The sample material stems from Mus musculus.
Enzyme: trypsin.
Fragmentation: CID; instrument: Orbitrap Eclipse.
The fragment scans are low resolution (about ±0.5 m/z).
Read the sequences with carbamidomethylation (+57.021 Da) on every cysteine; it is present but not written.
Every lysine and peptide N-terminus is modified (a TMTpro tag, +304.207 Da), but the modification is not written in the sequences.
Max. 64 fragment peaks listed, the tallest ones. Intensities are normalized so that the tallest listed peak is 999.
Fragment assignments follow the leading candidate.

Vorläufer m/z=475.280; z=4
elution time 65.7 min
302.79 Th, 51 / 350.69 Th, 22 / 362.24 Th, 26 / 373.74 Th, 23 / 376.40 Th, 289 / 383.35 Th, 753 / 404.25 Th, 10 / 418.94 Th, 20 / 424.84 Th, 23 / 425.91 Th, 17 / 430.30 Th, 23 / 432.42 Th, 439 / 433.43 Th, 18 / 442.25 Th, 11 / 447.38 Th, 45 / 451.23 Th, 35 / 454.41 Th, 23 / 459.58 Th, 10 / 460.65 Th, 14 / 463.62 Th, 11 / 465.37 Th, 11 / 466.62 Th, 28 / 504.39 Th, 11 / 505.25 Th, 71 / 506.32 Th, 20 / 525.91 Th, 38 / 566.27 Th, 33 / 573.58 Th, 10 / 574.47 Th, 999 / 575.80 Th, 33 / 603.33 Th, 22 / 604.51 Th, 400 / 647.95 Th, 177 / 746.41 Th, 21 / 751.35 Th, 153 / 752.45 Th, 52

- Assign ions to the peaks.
  451.23  y1 +K
525.91  y6^2
574.47  y7^2 +P
383.35  y7^3
647.95  y8^2 +F
432.42  y8^3
505.25  b2 +SL
604.51  b3 +V
751.35  b4 +F
376.40  b4^2
424.84  b5^2 +P
506.32  b2+i
752.45  b4+i

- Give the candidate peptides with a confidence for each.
  SLVFPEAENRK
Estimated confidence: 0.99

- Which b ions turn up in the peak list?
  b2, b3, b4 and b5.